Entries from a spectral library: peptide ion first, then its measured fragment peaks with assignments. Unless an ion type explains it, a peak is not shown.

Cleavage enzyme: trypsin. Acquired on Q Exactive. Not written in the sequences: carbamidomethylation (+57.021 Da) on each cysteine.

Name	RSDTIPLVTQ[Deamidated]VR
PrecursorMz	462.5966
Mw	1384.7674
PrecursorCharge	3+
ProductMz;relative abundance;Annotation
175.119;9407;y1+
274.187;4378;y2+
359.166;4923;b3+
442.203;2691;b4-H2O+
460.214;9476;b4+
504.277;6472;y4+
545.305;3268;a5+
573.298;9999;b5+
603.345;9026;y5+
716.427;4537;y6+
755.440;1559;a7+
783.437;2304;b7+
813.482;6499;y7+
END
Match confidence: 98%

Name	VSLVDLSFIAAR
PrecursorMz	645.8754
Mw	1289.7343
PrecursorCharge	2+
ProductMz;relative abundance;Annotation
159.112;897;a2+
173.128;1695;SL-CO internal
175.119;3689;y1+
185.165;1410;LV-CO internal
187.107;2196;b2+
201.123;2257;SL internal
213.159;1070;LV internal
282.180;4228;b3-H2O+
300.191;1130;b3+
317.193;1098;y3+
328.186;1065;LVD internal
430.274;374;y4+
577.345;2101;y5+
664.377;4177;y6+
777.460;4116;y7+
892.486;9999;y8+
991.556;5278;y9+
1104.645;1756;y10+
1191.667;1451;y11+
END
Match confidence: 99%

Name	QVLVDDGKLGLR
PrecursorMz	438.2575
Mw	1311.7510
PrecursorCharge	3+
ProductMz;relative abundance;Annotation
175.119;9999;y1+
200.139;2196;a2+
210.123;1423;b2-H2O+
288.203;1377;y2+
322.215;3489;y6++
323.205;1533;b3-H2O+
324.193;988;b3-NH3+
345.223;3697;y3+
379.729;3986;y7++
428.731;1143;y8-NH3++
458.308;5816;y4+
486.777;1458;y9++
537.302;943;b5-H2O+
643.424;2175;y6+
758.452;1788;y7+
855.464;436;b8+
873.478;4567;y8+
972.553;284;y9+
END
Match confidence: 99%